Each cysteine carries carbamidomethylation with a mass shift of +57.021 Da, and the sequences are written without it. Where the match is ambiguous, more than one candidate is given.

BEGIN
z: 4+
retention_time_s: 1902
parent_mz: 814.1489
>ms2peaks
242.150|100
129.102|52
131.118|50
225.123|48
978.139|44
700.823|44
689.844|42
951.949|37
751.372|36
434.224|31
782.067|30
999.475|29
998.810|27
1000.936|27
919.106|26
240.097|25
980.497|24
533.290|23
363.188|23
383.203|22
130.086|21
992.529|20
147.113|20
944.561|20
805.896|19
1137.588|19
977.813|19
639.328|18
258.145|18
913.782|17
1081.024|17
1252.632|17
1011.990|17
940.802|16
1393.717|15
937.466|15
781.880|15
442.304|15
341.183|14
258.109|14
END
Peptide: LQQESTFLFHGNKTEDTPDKKM[+15.9949]EVASEK
Confidence: 0.90
Other candidates: n/a
Modifications: oxidation on M22 | Molecular formula: C140H221N37O50S | Precursor mass error: +1.7 ppm | Bond coverage: 10 of 27 | From protein: Nuclear pore complex protein Nup50 (NUP50, Q9UKX7) | Position in protein: 230-257 | Protein's organism: Homo sapiens | Residues the ladder does not order: L1-Q2, Q3-E4, S5-H10, G11-D16, P18-K20, K21-E23, S26-E27
Labelled peaks:
147.113: y(1)
363.188: y(3)
434.224: y(4)
533.290: y(5)
937.466: y(8)
639.328: y(11) 2+
689.844: y(12) 2+
1011.990: y(18) 2+
919.106: y(24) 3+
242.150: b(2)
940.802: b(24) 3+
129.102: y(1)-H2O
130.086: y(1)-NH3
258.145: y(2)-H2O
225.123: b(2)-NH3
341.183: PDK internal

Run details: The sample was obtained from Homo sapiens. The sample: clinical group: histologically normal; time: fetal; material: ovary; extract: basic reversed-phase peptide fractionation; method: basic reversed-phase fractionation, LTQ Orbitrap Elite; fraction: 11. Digestion enzyme: trypsin. The fragments were produced by HCD.